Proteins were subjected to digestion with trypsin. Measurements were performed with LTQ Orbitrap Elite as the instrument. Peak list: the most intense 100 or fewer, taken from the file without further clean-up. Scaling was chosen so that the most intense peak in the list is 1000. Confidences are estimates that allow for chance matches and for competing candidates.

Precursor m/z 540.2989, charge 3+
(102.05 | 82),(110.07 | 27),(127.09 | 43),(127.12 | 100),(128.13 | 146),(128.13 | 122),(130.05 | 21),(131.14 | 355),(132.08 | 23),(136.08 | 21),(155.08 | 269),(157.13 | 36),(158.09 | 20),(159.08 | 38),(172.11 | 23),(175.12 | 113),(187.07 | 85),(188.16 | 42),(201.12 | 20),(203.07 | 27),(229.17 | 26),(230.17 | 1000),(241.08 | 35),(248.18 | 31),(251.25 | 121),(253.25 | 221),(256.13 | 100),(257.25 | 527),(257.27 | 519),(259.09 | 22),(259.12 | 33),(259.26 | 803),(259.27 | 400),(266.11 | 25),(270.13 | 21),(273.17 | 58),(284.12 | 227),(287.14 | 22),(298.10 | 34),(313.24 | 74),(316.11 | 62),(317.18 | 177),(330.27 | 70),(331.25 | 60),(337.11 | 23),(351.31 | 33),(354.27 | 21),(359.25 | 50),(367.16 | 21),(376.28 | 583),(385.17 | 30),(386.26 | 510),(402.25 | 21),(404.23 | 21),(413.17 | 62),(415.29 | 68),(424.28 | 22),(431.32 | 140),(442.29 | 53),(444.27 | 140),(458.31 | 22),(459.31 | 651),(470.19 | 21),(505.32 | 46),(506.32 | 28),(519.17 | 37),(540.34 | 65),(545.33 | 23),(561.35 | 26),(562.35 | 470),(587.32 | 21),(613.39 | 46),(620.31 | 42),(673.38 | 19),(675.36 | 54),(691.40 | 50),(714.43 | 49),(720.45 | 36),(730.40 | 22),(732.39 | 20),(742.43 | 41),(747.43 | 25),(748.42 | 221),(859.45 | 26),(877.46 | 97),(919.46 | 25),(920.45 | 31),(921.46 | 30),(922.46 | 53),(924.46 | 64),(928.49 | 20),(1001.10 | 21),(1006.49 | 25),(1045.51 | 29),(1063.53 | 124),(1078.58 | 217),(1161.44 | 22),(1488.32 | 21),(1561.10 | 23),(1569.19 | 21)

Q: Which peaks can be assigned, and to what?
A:
  376.28 y1
  562.35 y2
  691.40 y3
  748.42 y4
  877.46 y5
  1006.49 y6
  1063.53 y7
  459.31 b2
  613.39 b4
  742.43 b5
  928.49 b7
  359.25 y1-NH3
  545.33 y2-NH3
  273.17 y2-NH3++
  673.38 y3-H2O
  730.40 y4-H2O
  859.45 y5-H2O
  1045.51 y7-H2O
  442.29 b2-NH3
  431.32 a2
  714.43 a5
  266.11 PGE-H2O internal
  284.12 PGE internal
  298.10 GEE-H2O internal
  316.11 GEE internal
  413.17 PGEE internal
  470.19 PGEEG internal
  102.05 imm E
  230.17 whole tag
  127.12 reporter ion
  128.13 reporter ion
  128.13 reporter ion
  131.14 reporter ion

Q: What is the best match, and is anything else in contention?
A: TK[TMT6plex]PGEEGEWK[TMT6plex] [almost certain, 99%]

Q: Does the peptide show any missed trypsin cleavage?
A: There are none.

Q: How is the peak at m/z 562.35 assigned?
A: The signal at m/z 562.35 is annotated y2: the last 2 residues (WK), charge 1+.

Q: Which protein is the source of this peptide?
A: Uncharacterized protein (MGAL_10B015329, A0A8B6FEK6), residues 112 to 121.

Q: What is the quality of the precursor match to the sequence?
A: The theoretical m/z is 540.2995, which gives an error of -1.2 ppm.